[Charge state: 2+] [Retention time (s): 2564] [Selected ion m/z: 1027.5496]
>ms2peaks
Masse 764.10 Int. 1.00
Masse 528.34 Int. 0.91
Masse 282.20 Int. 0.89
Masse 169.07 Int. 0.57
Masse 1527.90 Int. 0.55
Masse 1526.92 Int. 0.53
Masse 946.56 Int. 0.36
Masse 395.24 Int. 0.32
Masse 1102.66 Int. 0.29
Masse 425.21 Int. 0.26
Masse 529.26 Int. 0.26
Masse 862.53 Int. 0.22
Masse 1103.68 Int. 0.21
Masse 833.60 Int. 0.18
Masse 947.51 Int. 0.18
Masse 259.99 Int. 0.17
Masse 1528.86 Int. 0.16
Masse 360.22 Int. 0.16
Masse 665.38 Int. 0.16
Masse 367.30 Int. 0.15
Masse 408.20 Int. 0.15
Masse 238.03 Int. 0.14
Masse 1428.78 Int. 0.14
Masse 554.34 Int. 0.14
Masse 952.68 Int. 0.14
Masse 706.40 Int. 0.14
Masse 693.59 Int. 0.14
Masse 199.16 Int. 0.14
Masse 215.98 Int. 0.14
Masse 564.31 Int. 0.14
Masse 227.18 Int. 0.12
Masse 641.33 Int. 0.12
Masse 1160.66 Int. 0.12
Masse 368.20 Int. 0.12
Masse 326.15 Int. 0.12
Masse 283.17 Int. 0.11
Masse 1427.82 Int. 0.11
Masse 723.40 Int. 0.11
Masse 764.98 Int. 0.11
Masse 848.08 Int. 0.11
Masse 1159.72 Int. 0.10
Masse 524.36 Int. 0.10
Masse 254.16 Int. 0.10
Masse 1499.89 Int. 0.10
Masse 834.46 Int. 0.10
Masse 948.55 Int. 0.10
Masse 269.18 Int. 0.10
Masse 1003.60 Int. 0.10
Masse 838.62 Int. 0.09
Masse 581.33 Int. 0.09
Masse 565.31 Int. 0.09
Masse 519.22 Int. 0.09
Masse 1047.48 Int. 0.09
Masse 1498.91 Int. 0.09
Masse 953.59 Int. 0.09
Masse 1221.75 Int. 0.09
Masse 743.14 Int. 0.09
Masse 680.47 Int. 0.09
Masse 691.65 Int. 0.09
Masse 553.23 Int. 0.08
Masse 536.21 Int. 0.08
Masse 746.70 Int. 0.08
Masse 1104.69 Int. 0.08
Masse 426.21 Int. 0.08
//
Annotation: y3+ 360.22; y5+ 528.34; y10+ 952.68; y13+ 1221.75; b7+ 665.38; b9+ 833.60; b10+ 946.56; b11+ 1003.60; b12+ 1102.66; b13+ 1159.72; b16+ 1427.82; b17+ 1526.92; b17++ 764.10; b19++ 848.08; y16-H2O+ 1499.89; b6-H2O+ 519.22; y5+ iso1 529.26; b9+ iso1 834.46; b10+ iso1 947.51; y10+ iso1 953.59; b12+ iso1 1103.68; b17+ iso1 1527.90
Proposed sequence: AAYSSGKPAIGVGPGNVPAIID (0.90)
Modifications: none
Share of listed intensity explained: 47%
Backbone bonds with an ion: 9 of 21
Protein: Aldehyde-alcohol dehydrogenase (Ccel_3198, B8I0G2)
Residues: 204-225
Protein's organism: Ruminiclostridium cellulolyticum
Specificity: one end was not made by the enzyme

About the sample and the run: Conditions of this sample: organism: Ruminiclostridium cellulolyticum + Desulfovibrio vulgaris + Methanospirillum hungatei + Methanosaeta concilii; strain: H10 + Hildenborough + JF-1 + GP6; material: cells (quad-culture cell pellet); medium: modified VM medium with 10 g/L cellulose. Protein digestion was performed with trypsin. Spectra were acquired by HCD fragmentation; the instrument was LTQ Orbitrap Elite. Fragment tolerance: 0.5 m/z.